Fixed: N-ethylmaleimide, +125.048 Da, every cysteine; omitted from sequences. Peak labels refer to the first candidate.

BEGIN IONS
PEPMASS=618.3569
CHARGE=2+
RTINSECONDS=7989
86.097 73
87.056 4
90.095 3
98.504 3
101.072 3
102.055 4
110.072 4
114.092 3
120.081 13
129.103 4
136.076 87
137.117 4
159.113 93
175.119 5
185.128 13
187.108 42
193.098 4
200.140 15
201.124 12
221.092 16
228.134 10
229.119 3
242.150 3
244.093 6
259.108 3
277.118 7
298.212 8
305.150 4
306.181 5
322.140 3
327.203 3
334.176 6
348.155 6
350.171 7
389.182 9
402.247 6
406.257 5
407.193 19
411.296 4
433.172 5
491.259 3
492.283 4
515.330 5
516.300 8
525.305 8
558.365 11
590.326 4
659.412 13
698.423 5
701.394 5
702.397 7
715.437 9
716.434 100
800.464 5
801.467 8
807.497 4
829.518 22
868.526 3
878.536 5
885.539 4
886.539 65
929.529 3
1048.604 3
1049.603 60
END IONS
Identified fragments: 185.128 is y1+; 298.212 is y2+; 411.296 is y3+; 558.365 is y4+; 659.412 is y5+; 716.434 is y6+; 829.518 is y7+; 886.539 is y8+; 1049.603 is y9+; 525.305 is y9++; 187.108 is b2+; 350.171 is b3+; 407.193 is b4+; 698.423 is y6-H2O+; 406.257 is y7-H2O++; 868.526 is y8-H2O+; 516.300 is y9-H2O++; 389.182 is b4-H2O+; 159.113 is a2+; 193.098 is int. YG-CO; 221.092 is int. YG; 228.134 is int. GIG; 334.176 is int. YGI; 86.097 is imm. L/I; 120.081 is imm. F; 136.076 is imm. Y
Suggested sequence: SVYGIGTFLLR[Label:13C(6)15N(4)]
How sure: secure
Modified residues: a heavy SILAC label on R11
Calculated mass: 1234.6949 Da
Precursor mass error: +3.5 ppm
Matched intensity: 79%
Bond coverage: 9 of 10
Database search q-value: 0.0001
Measured neutral mass: 1234.699 Da
Order not shown by the fragments: S1-V2

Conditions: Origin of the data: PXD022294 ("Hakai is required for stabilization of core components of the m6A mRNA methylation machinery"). Species sampled: Drosophila melanogaster. Recorded for this sample: strain: S2R+; material: cells; silac mix: Hakai knockdown (heavy) vs lacZ control knockdown (light), forward. enzyme=trypsin. MS2 spectra: HCD, acquired on Q Exactive Plus.